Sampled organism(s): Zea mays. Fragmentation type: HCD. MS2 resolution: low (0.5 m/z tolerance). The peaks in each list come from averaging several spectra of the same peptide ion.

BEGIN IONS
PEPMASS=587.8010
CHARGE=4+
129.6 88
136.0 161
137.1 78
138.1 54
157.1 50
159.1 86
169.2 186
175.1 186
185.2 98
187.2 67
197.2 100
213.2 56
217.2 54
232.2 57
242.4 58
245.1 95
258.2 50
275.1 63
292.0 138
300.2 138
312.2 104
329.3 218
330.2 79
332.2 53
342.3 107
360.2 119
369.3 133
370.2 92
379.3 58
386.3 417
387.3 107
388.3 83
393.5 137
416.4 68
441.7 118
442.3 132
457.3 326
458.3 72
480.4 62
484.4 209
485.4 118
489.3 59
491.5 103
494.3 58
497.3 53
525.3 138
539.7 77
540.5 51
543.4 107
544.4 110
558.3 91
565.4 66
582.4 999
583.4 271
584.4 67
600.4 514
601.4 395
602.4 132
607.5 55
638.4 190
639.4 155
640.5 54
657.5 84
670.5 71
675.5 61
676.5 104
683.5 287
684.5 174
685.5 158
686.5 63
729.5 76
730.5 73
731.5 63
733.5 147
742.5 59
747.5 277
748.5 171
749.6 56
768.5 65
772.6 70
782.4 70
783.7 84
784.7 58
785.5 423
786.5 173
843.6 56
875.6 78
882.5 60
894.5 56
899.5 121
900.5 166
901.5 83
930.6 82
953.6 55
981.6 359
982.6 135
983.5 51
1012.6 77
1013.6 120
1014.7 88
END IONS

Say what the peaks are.
y5 (582.4); b6 (785.5); y3 (386.3); b8 (981.6); y6 (683.5); y5 isotope (583.4); b5 (638.4); y1 (175.1); b6 isotope (786.5); imm. Y (136.0); y5++ (292.0); b4 (525.3); b6++ (393.5); b8 isotope (982.6); y3-NH3 (369.3); a3 (360.2); y4 (485.4); b7++ or b11+++ (441.7); y3 isotope (387.3); y6++ (342.3); b8++ (491.5); y5-NH3 (565.4); b7 (882.5); y8-NH3 (894.5); a8 (953.6); a4 (497.3); y1-H2O (157.1)

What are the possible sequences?
SYHHLFPVPPFDEVTPVPNR
Probability correct: 0.99

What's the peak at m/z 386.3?
The peak at m/z 386.3 comes from y3, that is, the last 3 residues (PNR), charge 1+.